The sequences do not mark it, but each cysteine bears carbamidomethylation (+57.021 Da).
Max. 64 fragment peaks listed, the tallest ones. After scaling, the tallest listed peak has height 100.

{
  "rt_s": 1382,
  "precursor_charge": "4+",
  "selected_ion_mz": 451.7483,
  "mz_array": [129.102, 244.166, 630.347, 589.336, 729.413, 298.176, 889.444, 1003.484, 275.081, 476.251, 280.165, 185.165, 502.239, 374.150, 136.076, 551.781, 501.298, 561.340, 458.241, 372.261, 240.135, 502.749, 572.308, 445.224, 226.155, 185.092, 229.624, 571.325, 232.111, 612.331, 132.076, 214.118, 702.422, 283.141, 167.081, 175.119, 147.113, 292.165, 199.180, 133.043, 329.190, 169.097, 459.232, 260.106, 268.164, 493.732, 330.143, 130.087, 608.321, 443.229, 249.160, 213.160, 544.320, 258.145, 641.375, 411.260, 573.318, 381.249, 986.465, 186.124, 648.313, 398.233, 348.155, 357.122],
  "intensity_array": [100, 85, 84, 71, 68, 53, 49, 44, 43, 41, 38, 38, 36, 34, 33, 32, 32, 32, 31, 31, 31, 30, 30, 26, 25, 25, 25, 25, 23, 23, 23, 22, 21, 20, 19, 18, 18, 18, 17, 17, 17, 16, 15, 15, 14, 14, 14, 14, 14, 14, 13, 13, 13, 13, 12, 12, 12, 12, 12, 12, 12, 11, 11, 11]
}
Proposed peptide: KYPSIIVNCVEEKPK 99%
Modifications: only the fixed ones
Formula: C81H134N20O24S
Explained intensity: 85%
Bond coverage: 12 of 14
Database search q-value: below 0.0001
Protein: 5'-3' exoribonuclease 2 (XRN2, Q9H0D6)
Species: Homo sapiens
Observed mass: 1802.964 Da
Order not fixed by the main ion series: K1-Y2, P3-S4
Peak labels: {"y1-H2O": 129.10, "y1-NH3": 130.09, "C(cam) immonium": 133.04, "Y immonium": 136.08, "y1": 147.11, "internal PS-H2O": 167.08, "internal PS": 185.09, "internal IV-CO": 185.17, "internal VN-CO": 186.12, "internal IV": 213.16, "internal VN": 214.12, "y2-H2O": 226.16, "b4-H2O++": 229.62, "internal CV-CO": 232.11, "internal EK-H2O": 240.14, "y2": 244.17, "internal EK": 258.15, "internal CV": 260.11, "internal NC": 275.08, "internal PSI-H2O": 280.17, "b2": 292.17, "internal PSI": 298.18, "internal YPS-H2O": 330.14, "internal YPS": 348.16, "y3": 372.26, "internal VNC": 374.15, "internal PSII": 411.26, "y7++": 445.22, "b4-H2O": 458.24, "b4-NH3": 459.23, "b4": 476.25, "y8-NH3++": 493.73, "y4": 501.30, "y8++": 502.24, "y9++": 551.78, "a5": 561.34, "b5-H2O": 571.33, "b5-NH3": 572.31, "b5": 589.34, "y10++": 608.32, "y5-H2O": 612.33, "y5": 630.35, "b6": 702.42, "y6": 729.41, "y7": 889.44, "y8-NH3": 986.47, "y8": 1003.48}

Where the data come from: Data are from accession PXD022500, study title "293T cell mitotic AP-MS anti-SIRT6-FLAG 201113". In terms of species, the sample is from Homo sapiens. The study asks how SIRT6 and the anaphase-promoting complex (APC/C) regulate each other during mitosis. HEK293T cells stably expressing FLAG-tagged SIRT6 or an empty vector were arrested in mitosis with paclitaxel, and anti-FLAG immunoprecipitates were analysed by affinity purification mass spectrometry to find SIRT6 interaction partners. Recorded for this sample: strain: HEK293T; material: cells; treatment: paclitaxel (mitotic arrest); time: mitosis; medium: DMEM with 10% fetal bovine serum; extract: anti-FLAG immunoprecipitation, in-gel digest. The proteins underwent trypsin digestion. The mass spectrometer used was Q Exactive HF, with HCD as the fragmentation method.